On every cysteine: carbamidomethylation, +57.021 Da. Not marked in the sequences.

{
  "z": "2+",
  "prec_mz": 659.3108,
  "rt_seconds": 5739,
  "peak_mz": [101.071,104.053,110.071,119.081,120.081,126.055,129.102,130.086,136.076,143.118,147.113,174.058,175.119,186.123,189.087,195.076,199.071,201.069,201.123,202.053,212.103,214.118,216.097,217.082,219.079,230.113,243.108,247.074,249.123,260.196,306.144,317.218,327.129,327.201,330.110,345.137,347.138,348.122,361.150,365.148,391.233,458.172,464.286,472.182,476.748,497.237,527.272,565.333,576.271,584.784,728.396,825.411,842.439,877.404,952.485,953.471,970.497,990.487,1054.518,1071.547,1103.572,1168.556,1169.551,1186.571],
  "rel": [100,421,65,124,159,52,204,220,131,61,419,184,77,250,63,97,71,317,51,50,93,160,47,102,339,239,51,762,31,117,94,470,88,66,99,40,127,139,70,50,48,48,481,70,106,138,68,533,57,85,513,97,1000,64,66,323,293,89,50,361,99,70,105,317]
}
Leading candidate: MDTQNYTFGIK
Confidence: high, 99%
Modified residues: none | Molecular formula: C58H88N14O19S | Calculated mass: 1316.6071 Da | Matched intensity: 79% | Bonds covered: 10 of 10 | Precursor neutral mass: 1316.607 Da | Order not fixed by the main ion series: none
Peaks accounted for:
842.439	y7
247.074	b2
565.333	y5
728.396	y6
464.286	y4
317.218	y3
104.053	M immonium
147.113	y1
1071.547	y9
219.079	a2
953.471	y8-NH3
1186.571	y10
970.497	y8
230.113	int. TQ
130.086	y1-NH3
129.102	y1-H2O
120.081	F immonium
348.122	b3
136.076	Y immonium
260.196	y2
476.748	y8-H2O++
1169.551	y10-NH3
217.082	int. DT
101.071	Q immonium
330.110	b3-H2O
825.411	y7-NH3
306.144	int. TFG
212.103	int. TQ-H2O
327.129	int. DTQ-H2O
584.784	y10-H2O++
199.071	int. DT-H2O
1168.556	y10-H2O
527.272	y9-H2O++
952.485	y8-H2O
189.087	int. DT-CO
243.108	int. QN
1054.518	y9-NH3
458.172	b4-H2O
345.137	int. DTQ
249.123	int. TF

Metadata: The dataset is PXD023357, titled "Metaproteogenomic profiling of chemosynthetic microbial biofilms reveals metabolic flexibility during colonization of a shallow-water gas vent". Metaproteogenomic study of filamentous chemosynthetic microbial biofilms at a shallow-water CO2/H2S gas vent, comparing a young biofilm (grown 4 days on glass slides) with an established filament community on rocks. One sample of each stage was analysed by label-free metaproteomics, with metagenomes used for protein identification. Sample conditions: organism: microbial mat metagenome (Epsilon- and Gammaproteobacteria); material: filamentous microbial biofilm; setting: shallow-water marine gas vent, about 3 m depth; extract: total protein, Laemmli buffer and urea, in-gel trypsin digest; method: label-free nanoLC-MS/MS, C18, Q Exactive HF, data-dependent acquisition. The protein sample was treated with trypsin for digestion.